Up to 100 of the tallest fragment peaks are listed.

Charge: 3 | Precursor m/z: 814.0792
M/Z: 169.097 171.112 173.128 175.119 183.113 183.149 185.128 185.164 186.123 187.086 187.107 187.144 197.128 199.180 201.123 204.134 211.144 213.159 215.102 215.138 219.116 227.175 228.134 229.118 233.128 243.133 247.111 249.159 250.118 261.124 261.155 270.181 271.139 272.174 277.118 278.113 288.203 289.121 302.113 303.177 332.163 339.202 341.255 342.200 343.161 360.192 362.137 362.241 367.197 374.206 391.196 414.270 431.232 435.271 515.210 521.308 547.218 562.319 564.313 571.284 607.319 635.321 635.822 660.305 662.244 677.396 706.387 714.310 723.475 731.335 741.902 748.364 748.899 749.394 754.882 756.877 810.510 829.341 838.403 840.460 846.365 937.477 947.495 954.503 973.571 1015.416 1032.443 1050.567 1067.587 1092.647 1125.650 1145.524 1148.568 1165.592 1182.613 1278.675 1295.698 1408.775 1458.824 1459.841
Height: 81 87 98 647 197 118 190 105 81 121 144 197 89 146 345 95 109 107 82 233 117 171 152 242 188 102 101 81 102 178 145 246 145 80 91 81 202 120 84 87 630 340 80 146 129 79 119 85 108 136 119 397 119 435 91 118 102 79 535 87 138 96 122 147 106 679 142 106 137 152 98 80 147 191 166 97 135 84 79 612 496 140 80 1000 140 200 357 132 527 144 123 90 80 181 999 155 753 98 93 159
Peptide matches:
  AIM(+15.99)VDNADWLLDLNYIEFLR (0.99)
Mods: oxidation on M3
Cleavages seen: 17 of 19
Taxon: Acetivibrio thermocellus
Fragment assignments:
y1 175.119
b2 185.128
int VD-CO 187.107
int LL-CO 199.180
int LD-CO 201.123
int VD 215.102
int IE-CO 215.138
int M(+15.99)V-CO 219.116
int LL 227.175
int LN 228.134
int LD 229.118
int IE 243.133
int M(+15.99)V 247.111
int NY-CO 250.118
int EF 277.118
int NY 278.113
y2 288.203
int DW 302.113
b3 332.163
y5++ 339.202
int LLD 342.200
int DLN 343.161
int IM(+15.99)V 360.192
int M(+15.99)VD 362.137
int LNY 391.196
b4 431.232
y3 435.271
y4 564.313
b6 660.305
y5 677.396
b7-NH3 714.310
b7 731.335
b8-NH3 829.341
y6 840.460
b8 846.365
y7-NH3 937.477
y7 954.503
b9-NH3 1015.416
b9 1032.443
y8-NH3 1050.567
y8 1067.587
b10 1145.524
y9-NH3 1165.592
y9 1182.613
y10-NH3 1278.675
y10 1295.698
y11 1408.775

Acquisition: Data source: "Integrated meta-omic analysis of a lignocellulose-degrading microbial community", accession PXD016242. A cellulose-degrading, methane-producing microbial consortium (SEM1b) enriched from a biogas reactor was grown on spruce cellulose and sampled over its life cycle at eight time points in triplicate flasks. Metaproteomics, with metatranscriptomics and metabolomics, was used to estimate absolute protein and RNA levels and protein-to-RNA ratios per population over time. Recorded for this sample: organism: SEM1b microbial consortium (Ruminiclostridium thermocellum, Coprothermobacter proteolyticus, Methanothermobacter thermautotrophicus and others); material: cells from culture; medium: spruce cellulose medium; time: 18 h. The digesting enzyme was trypsin. These are HCD spectra acquired on Q Exactive.